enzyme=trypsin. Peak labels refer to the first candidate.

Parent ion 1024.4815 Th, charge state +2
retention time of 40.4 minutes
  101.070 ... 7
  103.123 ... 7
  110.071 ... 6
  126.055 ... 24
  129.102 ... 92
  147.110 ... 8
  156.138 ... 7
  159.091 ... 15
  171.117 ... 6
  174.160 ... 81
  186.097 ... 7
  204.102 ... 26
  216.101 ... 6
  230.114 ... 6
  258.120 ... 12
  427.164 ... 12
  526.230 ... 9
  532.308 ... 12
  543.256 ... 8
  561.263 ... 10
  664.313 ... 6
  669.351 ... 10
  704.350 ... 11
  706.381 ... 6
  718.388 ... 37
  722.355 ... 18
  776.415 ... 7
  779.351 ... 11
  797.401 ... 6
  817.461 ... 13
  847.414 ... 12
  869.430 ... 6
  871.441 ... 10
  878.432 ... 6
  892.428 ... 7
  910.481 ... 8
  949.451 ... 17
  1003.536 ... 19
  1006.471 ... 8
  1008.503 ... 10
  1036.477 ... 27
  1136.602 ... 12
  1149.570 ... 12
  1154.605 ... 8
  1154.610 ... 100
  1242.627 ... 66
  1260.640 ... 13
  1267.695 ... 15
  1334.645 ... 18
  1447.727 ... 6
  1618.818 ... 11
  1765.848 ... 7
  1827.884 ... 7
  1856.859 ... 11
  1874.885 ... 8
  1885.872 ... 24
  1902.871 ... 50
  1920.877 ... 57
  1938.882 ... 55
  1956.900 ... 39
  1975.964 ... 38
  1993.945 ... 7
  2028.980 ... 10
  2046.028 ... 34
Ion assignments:
664.313  y6
779.351  y7 +D
892.428  y8 +L
949.451  y9 +G
1036.477  y10 +S
1149.570  y11 +L
1334.645  y13 +AN
1447.727  y14 +L
129.102  y1-H2O
101.070  immonium Q
Putative peptide: VNQSGDLANLSGLDDSDLSK 90%
Mods: none; Calculated monoisotopic mass: 2046.9706 Da; Error: -10.8 ppm; Explained intensity: 17%; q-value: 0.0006; Neutral mass: 2046.948 Da; Residues whose order the peaks leave open: V1-D6, A8-N9, D15-K20